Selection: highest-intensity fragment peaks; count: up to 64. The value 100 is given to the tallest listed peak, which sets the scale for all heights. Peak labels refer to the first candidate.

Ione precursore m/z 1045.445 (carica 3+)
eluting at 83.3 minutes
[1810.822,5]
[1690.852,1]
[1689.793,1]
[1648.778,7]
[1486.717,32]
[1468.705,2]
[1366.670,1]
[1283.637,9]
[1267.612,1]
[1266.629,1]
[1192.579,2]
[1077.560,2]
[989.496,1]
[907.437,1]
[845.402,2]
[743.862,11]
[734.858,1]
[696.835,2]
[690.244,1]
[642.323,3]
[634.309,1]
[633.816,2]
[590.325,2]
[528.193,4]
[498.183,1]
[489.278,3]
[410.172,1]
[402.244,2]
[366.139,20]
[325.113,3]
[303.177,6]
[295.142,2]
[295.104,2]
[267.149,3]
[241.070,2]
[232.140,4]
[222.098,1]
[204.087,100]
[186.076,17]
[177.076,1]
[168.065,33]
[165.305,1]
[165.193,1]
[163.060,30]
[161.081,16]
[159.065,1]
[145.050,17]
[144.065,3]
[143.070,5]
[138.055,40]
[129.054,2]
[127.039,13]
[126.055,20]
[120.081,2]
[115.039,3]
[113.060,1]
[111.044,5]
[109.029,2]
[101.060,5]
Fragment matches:
120.081 F immonium
138.055 HexNAc fragment oxonium
144.065 HexNAc fragment oxonium
168.065 HexNAc-2H2O oxonium
186.076 HexNAc-H2O oxonium
204.087 HexNAc oxonium
232.140 y2
267.149 a2
295.142 b2
303.177 y3
366.139 HexHexNAc oxonium
402.244 y4
410.172 b3
489.278 y5
528.193 Hex2HexNAc oxonium
590.325 y6
642.323 Y0++
743.862 Y1++
845.402 Y2++
989.496 y10
1283.637 Y0
1486.717 Y1
1689.793 Y2
Top hit: FFDGLNTSVAGR carrying about 1851 Da of N-glycan of unsettled composition [90%]

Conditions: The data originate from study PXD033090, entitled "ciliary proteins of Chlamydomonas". Sample source (organism): Chlamydomonas reinhardtii. Cilia isolated by pH shock deciliation and sucrose gradient; RIPA lysis, acetone precipitation, reduction/alkylation, trypsin digestion in SDC; nano-LC C18 (EASY-nLC1200) on Q Exactive HF-X, DDA top 20 HCD; label-free quantification. Sample conditions: strain: 21gr (CC-1690, mt+); genotype: wild type; material: cilia. The peptides come from proteins digested with trypsin. The technique used to fragment the peptides was HCD.